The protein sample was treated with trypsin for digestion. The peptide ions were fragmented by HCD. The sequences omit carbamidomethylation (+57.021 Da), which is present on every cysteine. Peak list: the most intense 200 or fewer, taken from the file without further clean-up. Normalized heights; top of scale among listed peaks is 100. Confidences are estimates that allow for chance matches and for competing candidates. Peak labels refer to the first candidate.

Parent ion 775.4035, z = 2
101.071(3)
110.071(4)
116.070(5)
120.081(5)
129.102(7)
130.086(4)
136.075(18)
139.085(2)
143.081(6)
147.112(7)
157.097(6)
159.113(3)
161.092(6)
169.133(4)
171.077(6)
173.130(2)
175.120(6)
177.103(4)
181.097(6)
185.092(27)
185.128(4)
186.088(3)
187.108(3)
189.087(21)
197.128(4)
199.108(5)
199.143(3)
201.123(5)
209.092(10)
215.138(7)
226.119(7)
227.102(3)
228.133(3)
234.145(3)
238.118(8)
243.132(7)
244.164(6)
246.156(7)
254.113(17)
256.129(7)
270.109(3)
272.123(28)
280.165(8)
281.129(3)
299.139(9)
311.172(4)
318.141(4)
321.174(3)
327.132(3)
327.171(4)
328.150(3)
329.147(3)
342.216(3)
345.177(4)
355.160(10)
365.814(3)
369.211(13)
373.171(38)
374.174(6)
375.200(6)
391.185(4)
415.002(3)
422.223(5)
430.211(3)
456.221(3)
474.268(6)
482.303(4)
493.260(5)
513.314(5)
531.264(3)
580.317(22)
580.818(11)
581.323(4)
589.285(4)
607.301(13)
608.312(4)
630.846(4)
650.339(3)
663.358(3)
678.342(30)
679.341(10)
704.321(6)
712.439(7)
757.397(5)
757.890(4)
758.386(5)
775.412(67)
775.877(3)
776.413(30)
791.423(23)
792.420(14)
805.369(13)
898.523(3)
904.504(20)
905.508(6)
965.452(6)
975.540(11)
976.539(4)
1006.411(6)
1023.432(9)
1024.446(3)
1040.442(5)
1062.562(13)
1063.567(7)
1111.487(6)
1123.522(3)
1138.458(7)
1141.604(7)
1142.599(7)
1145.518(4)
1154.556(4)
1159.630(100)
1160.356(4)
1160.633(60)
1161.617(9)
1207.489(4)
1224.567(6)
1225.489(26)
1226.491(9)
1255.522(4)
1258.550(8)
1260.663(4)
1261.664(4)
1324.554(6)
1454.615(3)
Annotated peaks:
1159.630: y12
1160.633: y12 isotope
373.171: b4-H2O
678.342: y7
272.123: b3-H2O
185.092: internal PS
791.423: y8
580.317: y12^2+
189.087: b2
904.504: y9
792.420: y8 isotope
607.301: y6
1062.562: y11
369.211: internal PSAL
975.540: y10
580.818: y12^2+ isotope
679.341: y7 isotope
238.118: internal PSA-H2O
256.129: internal PSA
1141.604: y12-H2O
1063.567: y11 isotope
129.102: y1-H2O
1142.599: y12-H2O isotope
147.112: y1
157.097: internal PS-CO
171.077: b2-H2O
181.097: internal TP-H2O
161.092: a2
374.174: b4-H2O isotope
905.508: y9 isotope
199.108: internal TP
422.223: y4
493.260: y5
589.285: y6-H2O
130.086: y1-NH3
581.323: y12^2+ 2nd isotope
1261.664: y13 isotope
976.539: y10 isotope
1260.663: y13
391.185: b4
630.846: y13^2+
185.128: internal AL
234.145: y2
321.174: y3
186.088: internal AN
Top hit: STTTPSALIANATSSK [99%]
PTMs: none; Formula: C64H112N18O26; Mass error: -4.6 ppm; Intensity explained: 53%; Cleavages seen: 14 of 15; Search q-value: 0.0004; Neutral mass: 1548.792 Da